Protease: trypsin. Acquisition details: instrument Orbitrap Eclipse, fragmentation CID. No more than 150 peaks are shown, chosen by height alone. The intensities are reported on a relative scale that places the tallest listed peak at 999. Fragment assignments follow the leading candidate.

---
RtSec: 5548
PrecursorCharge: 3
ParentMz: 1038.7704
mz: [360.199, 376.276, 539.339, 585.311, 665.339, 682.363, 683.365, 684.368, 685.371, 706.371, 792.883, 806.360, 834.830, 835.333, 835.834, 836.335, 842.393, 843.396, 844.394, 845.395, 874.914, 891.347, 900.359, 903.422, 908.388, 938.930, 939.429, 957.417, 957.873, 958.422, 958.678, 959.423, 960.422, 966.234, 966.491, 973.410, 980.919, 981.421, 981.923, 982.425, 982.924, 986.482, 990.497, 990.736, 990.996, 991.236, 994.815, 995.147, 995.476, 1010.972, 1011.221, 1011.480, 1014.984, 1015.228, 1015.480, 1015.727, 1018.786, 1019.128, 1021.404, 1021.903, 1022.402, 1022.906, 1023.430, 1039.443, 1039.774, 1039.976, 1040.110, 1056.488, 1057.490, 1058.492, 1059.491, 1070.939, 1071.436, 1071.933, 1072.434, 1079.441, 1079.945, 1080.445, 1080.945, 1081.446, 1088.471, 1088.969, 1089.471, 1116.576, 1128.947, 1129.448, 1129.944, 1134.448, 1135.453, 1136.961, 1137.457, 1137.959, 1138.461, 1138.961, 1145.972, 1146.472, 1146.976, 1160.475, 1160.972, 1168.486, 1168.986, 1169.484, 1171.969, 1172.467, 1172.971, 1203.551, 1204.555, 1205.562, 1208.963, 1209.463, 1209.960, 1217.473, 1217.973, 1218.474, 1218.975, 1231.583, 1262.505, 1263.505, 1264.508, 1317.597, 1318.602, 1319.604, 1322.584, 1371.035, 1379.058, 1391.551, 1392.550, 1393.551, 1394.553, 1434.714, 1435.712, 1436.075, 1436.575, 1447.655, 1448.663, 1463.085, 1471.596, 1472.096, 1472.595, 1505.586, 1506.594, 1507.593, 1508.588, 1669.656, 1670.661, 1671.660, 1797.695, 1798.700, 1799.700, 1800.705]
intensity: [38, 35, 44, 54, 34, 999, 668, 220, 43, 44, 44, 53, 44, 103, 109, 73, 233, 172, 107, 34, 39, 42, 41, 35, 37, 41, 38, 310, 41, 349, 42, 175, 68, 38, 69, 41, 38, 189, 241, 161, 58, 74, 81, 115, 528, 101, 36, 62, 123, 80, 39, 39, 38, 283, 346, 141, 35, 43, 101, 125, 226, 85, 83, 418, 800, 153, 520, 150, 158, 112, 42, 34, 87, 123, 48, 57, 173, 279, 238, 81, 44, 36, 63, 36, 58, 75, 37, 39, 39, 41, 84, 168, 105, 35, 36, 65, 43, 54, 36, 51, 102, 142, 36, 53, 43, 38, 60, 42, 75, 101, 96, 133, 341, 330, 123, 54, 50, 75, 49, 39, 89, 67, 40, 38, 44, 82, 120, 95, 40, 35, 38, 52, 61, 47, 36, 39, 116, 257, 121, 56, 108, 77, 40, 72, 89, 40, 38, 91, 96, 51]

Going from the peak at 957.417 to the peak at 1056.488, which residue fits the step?
It works out to 99.071, which fits valine (V) (residue mass 99.068).

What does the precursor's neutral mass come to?
The expression (m/z − 1.00728) × 3 evaluates to 3113.289 Da.

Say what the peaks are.
  360.199 y3
  585.311 y5
  682.363 y6
  842.393 y7
  957.417 y8
  1056.488 y9
  1203.551 y10
  1317.597 y11
  706.371 b4
  1134.448 b7
  1262.505 b8
  1391.551 b9
  1505.586 b10
  1797.695 b12
  665.339 y6-NH3
  683.365 y6 M+1
  684.368 y6 M+2
  685.371 y6 M+3
  843.396 y7 M+1
  844.394 y7 M+2
  845.395 y7 M+3
  958.422 y8 M+1
  959.423 y8 M+2
  960.422 y8 M+3
  1057.490 y9 M+1
  1058.492 y9 M+2
  1059.491 y9 M+3
  1135.453 b7 M+1
  1263.505 b8 M+1
  1264.508 b8 M+2
  1392.550 b9 M+1
  1393.551 b9 M+2
  1394.553 b9 M+3

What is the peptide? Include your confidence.
(+229.16)-FSQNS(+79.97)M(+15.99)NQENYENFVDC(+57.02)PPQNAR 98%